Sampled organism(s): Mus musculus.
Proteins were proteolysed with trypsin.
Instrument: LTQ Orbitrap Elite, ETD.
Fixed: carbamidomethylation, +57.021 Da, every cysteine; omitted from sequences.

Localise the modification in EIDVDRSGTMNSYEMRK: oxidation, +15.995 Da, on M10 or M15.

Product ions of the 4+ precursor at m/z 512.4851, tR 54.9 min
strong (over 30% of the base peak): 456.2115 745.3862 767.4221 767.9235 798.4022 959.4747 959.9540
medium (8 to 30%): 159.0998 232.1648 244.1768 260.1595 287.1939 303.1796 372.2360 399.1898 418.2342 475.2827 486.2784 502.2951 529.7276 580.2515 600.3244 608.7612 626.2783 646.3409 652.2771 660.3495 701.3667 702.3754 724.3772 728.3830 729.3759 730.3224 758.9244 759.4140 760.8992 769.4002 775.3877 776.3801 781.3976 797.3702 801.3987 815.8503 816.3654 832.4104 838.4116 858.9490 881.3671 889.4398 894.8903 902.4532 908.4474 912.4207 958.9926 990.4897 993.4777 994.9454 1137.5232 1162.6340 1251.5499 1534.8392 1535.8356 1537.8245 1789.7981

The modification resides on M10; written in full, EIDVDRSGTM(ox)NSYEMRK. z3 at 418.2342, z7^2 at 456.2115 and c10 at 1137.5232: consistent with M10, not with M15.

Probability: 99%
Peak labels: 456.2115: z7^2, 745.3862: c6, 1137.5232: c10, 894.8903: z15^2, 260.1595: c2, 652.2771: z11^2, 287.1939: z2, 881.3671: c15^2, 580.2515: z9^2, 990.4897: c9, 889.4398: c8, 418.2342: z3, 608.7612: z10^2, 529.7276: z8^2, 815.8503: c14^2, 626.2783: c11^2, 399.1898: z6^2, 912.4207: z7+1, 730.3224: z12^2, 797.3702: z6, 1251.5499: c11, 832.4104: c7